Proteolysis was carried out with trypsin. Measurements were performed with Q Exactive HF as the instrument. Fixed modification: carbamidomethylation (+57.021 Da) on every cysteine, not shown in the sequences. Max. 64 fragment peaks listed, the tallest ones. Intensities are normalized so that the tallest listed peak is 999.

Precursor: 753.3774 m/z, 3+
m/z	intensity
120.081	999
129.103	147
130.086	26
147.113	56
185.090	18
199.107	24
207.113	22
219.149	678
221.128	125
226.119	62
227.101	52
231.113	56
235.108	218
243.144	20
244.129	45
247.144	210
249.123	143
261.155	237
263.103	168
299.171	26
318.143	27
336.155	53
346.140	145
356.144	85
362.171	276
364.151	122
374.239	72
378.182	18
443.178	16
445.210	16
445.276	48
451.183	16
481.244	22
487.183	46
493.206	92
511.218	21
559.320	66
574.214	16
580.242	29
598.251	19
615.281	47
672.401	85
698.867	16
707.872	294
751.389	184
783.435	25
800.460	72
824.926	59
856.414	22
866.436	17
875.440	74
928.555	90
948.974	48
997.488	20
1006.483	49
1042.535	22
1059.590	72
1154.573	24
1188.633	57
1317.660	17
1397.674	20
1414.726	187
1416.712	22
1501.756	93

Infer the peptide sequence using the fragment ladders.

The 3+ precursor ion, m/z 753.3774, has neutral mass 2257.110 Da.

The y-ion series, read from the C-terminus, with a start of 19.018 (water plus a proton):
y1 147.113: +128.095 = K
y2 261.155: +114.042 = N
y3 374.239: +113.084 = L/I
y4 445.276: +71.037 = A
y5 559.320: +114.044 = N
y6 672.401: +113.081 = L/I
y7 800.460: +128.059 = Q
y8 928.555: +128.095 = K
y9 1059.590: +131.035 = M
y10 1188.633: +129.043 = E
y11 1317.660: +129.027 = E
y12 1414.726: +97.066 = P
y13 1501.756: +87.030 = S
Last y -> MH+ (whole peptide): 756.36 = a stretch that the mass alone does not identify

b ladder, starting at 1.007 for a proton, read from the N-terminus:
b2 247.144: +246.137 = a gap consistent with F + V
b3 362.171: +115.027 = D

Joining the ladders at b 362.171 and y 1501.756: 395.20 = a stretch that the mass alone does not identify

Sequence with mass gaps: <gap 246.137>D<gap 395.20>SPEEMKQLNALNK. I and L are not distinguished.

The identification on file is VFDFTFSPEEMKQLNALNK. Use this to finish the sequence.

246.137: VF, 246.137 by calculation
395.20: FTF, 395.185 by calculation
The whole peptide comes to 2257.109 Da, against 2257.110 measured.

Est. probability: 0.99
Assignments: 147.113 y1 +K, 261.155 y2 +N, 374.239 y3 +L, 445.276 y4 +A, 559.320 y5 +N, 672.401 y6 +L, 800.460 y7 +Q, 928.555 y8 +K, 1059.590 y9 +M, 1188.633 y10 +E, 1317.660 y11 +E, 1414.726 y12 +P, 707.872 y12++, 1501.756 y13 +S, 751.389 y13++, 824.926 y14++ +F, 875.440 y15++ +T, 948.974 y16++ +F, 1006.483 y17++ +D, 247.144 b2 +VF, 362.171 b3 +D, 129.103 y1-H2O, 130.086 y1-NH3, 243.144 y2-H2O, 244.129 y2-NH3, 783.435 y7-NH3, 698.867 y12-H2O++, 866.436 y15-H2O++, 997.488 y17-H2O++, 219.149 a2, 185.090 int. SP, 199.107 int. PE-CO, 207.113 int. FS-CO, 221.128 int. FT-CO, 227.101 int. PE, 231.113 int. FT-H2O, 235.108 int. FS, 249.123 int. FT, 263.103 int. FD, 299.171 int. LNA, 318.143 int. TFS-H2O, 336.155 int. TFS, 346.140 int. DFT-H2O, 356.144 int. PEE, 364.151 int. DFT, 443.178 int. SPEE, 487.183 int. PEEM, 511.218 int. FDFT, 615.281 int. PEEMK, 120.081 immonium F